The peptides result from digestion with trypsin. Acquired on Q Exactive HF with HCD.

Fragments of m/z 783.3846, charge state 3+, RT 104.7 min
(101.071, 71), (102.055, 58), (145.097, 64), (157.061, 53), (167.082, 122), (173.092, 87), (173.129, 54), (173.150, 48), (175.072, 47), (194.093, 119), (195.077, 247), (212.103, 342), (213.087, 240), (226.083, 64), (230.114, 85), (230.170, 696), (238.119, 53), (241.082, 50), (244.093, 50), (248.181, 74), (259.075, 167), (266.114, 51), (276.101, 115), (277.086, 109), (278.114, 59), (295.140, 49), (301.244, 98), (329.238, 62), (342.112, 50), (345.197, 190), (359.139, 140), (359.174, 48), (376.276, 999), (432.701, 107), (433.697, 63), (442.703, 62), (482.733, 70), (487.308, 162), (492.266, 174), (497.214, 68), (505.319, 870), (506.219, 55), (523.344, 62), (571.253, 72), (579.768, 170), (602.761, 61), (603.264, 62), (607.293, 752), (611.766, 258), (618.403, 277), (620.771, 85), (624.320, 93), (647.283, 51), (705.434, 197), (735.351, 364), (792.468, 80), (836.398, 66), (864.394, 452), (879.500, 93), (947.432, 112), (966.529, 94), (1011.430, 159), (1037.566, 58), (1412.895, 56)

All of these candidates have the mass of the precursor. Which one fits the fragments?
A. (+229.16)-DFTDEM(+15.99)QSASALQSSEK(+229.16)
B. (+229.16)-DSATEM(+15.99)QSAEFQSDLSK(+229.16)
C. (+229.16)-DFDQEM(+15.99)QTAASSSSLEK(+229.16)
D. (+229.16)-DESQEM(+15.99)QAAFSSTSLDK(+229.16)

C, sequence (+229.16)-DFDQEM(+15.99)QTAASSSSLEK(+229.16).

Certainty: high, 99%
Peak labels:
| m/z | ion |
|---|---|
| 101.071 | immonium Q |
| 102.055 | immonium E |
| 145.097 | TA-28 internal |
| 157.061 | SS-18 internal |
| 173.092 | TA internal |
| 175.072 | SS internal |
| 212.103 | QT-18 internal |
| 230.114 | QT internal |
| 230.170 | tag ion |
| 244.093 | DQ internal |
| 259.075 | EM(+15.99)-18 internal |
| 276.101 | M(+15.99)Q internal |
| 277.086 | EM(+15.99) internal |
| 345.197 | b1 |
| 376.276 | y1 |
| 487.308 | y2-18 |
| 492.266 | b2 |
| 505.319 | y2 |
| 607.293 | b3 |
| 618.403 | y3 |
| 705.434 | y4 |
| 735.351 | b4 |
| 792.468 | y5 |
| 836.398 | a5 |
| 864.394 | b5 |
| 879.500 | y6 |
| 947.432 | b6-64 |
| 966.529 | y7 |
| 1011.430 | b6 |
| 1037.566 | y8 |